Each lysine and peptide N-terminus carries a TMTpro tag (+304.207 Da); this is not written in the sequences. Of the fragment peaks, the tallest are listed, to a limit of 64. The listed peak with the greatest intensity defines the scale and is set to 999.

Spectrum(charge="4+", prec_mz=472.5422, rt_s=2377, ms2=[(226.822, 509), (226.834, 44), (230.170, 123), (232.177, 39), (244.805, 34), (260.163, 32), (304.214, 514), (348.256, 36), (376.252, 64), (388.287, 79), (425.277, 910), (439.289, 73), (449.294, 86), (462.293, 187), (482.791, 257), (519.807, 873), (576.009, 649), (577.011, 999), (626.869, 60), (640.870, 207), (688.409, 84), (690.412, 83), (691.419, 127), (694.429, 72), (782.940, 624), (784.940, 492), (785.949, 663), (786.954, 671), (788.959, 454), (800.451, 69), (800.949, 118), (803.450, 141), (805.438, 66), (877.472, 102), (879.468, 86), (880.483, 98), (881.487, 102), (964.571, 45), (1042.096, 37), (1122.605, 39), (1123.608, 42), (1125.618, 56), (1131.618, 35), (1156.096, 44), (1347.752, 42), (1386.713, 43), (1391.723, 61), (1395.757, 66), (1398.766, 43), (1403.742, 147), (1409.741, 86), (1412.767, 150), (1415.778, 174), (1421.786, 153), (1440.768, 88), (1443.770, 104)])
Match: AKDDIEKR
P(correct): 0.70
Other candidates: AKDDLEKR - 0.20
The I/L forms fit the peaks equally well.
Neutral mass: 1886.140 Da
Identified fragments for the first candidate: 304.214 (y2++), 425.277 (y4++), 964.571 (y5), 482.791 (y5++), 376.252 (b1), 462.293 (b3++), 519.807 (b4++), 640.870 (b6++), 348.256 (a1)

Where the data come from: Species: Bdellovibrio bacteriovorus HD100. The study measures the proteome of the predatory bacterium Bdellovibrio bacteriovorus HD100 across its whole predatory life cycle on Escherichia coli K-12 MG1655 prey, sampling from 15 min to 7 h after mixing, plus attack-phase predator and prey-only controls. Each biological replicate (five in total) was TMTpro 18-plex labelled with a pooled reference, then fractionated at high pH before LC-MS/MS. Recorded for this sample: strain: HD100 and K-12 MG1655; material: cell pellet; genotype: wild type; medium: Ca/HEPES buffer. Digestion was done with trypsin. Recorded on Orbitrap Fusion Lumos.